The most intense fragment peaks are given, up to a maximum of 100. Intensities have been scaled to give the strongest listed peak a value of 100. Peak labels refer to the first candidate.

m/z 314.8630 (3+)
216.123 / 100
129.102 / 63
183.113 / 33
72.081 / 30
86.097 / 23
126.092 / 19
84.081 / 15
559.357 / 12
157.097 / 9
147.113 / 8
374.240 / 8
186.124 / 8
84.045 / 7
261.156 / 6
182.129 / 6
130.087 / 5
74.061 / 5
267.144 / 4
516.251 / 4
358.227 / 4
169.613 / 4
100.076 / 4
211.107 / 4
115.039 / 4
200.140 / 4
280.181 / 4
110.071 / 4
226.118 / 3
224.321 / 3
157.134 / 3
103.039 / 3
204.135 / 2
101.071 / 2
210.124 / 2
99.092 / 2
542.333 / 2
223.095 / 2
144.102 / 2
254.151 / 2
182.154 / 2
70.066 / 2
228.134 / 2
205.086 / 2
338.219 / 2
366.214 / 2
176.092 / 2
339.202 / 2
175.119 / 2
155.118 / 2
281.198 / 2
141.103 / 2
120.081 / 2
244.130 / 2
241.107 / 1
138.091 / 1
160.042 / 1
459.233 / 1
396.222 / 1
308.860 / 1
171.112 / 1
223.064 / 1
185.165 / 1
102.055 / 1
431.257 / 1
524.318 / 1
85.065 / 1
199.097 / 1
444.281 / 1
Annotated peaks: y1 (147.113); y1²⁺ (74.061); y2 (261.156); y3 (374.240); y5 (559.357); y5²⁺ (280.181); y7²⁺ (358.227); b2 (228.134); y1-H2O (129.102); y1-NH3 (130.087); y2-NH3 (244.130); y5-NH3 (542.333); b2-H2O (210.124); b2-NH3 (211.107); b3-H2O (267.144); b4-H2O (366.214); a1 (101.071); a2 (200.140); p-H2O³⁺ (308.860); immonium V (72.081); immonium Q-NH3 (84.045); immonium K-NH3 (84.081); immonium L/I (86.097)
Peptide: QVGVGKLNK (99%)
Chemical formula: C41H75N13O12
Monoisotopic mass: 941.5658 Da
Precursor mass error: +1.4 ppm
Bonds covered: 5 of 8

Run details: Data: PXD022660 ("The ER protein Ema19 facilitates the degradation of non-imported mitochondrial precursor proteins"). Species in the dataset: Chlamydomonas reinhardtii and Saccharomyces cerevisiae. Conditions of this sample: material: cell lysate; medium: full medium with 2% glucose; extract: GFP-Trap co-immunoprecipitation, on-bead tryptic digest. Cleavage enzyme: trypsin. Instrument used: Q Exactive HF. Peaks come from MaxQuant's processed lists, in which most multiply charged fragments are given as 1+.